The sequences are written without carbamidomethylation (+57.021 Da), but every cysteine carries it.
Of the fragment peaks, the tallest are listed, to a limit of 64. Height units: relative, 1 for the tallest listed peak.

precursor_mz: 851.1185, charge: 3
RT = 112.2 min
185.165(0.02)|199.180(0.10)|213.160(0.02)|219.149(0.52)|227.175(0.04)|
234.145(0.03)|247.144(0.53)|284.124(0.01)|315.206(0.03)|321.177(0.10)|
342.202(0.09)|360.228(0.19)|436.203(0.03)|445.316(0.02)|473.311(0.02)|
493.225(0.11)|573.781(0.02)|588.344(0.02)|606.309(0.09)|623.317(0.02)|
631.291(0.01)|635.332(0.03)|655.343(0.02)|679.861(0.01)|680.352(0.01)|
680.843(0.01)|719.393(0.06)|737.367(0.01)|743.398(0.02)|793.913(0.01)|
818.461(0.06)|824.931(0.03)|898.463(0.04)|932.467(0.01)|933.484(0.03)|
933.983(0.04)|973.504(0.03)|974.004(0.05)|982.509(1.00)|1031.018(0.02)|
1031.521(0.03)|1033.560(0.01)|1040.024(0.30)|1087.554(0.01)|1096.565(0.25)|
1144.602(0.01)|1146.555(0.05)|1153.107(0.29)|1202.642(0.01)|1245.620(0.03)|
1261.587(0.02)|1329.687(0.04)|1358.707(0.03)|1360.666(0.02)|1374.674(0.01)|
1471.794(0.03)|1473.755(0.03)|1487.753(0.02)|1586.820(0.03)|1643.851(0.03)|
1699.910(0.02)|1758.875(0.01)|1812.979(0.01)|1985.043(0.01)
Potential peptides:
* FVIIDPAFYRPAEVDVLLGDSSK | 0.99
PTMs: none
Calculated monoisotopic mass: 2550.3370 Da
Mass error: -1.3 ppm
Explained intensity: 89%
Observed mass: 2550.334 Da
Residues whose order the peaks leave open: P11-V14, S22-K23
Interpreted peaks: 185.17 -> int(VI-CO), 199.18 -> int(II-CO), 213.16 -> int(VI), 219.15 -> a(2)+, 227.18 -> int(II), 234.15 -> y(2)+, 247.14 -> b(2)+, 284.12 -> int(DPA), 321.18 -> y(3)+, 342.20 -> int(IID), 360.23 -> b(3)+, 436.20 -> y(4)+, 445.32 -> a(4)+, 473.31 -> b(4)+, 493.23 -> y(5)+, 588.34 -> b(5)+, 606.31 -> y(6)+, 635.33 -> int(PAFYR), 719.39 -> y(7)+, 743.40 -> y(14)++, 818.46 -> y(8)+, 824.93 -> y(15)++, 898.46 -> y(16)++, 933.48 -> y(9)+, 933.98 -> y(17)++, 973.50 -> y(18)-H2O++, 974.00 -> y(18)-NH3++, 982.51 -> y(18)++, 1031.02 -> y(19)-H2O++, 1031.52 -> y(19)-H2O++ 13C, 1040.02 -> y(19)++, 1087.55 -> y(20)-H2O++, 1096.57 -> y(20)++, 1144.60 -> y(21)-NH3++, 1153.11 -> y(21)++, 1202.64 -> y(22)++, 1329.69 -> y(13)+

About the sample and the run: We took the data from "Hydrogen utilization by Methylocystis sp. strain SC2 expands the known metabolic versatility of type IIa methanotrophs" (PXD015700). Taxon: Methylocystis hydrogenophila. Experimental condition: strain: SC2; material: cells. The protein sample was treated with trypsin for digestion. The instrument in this experiment was Q Exactive.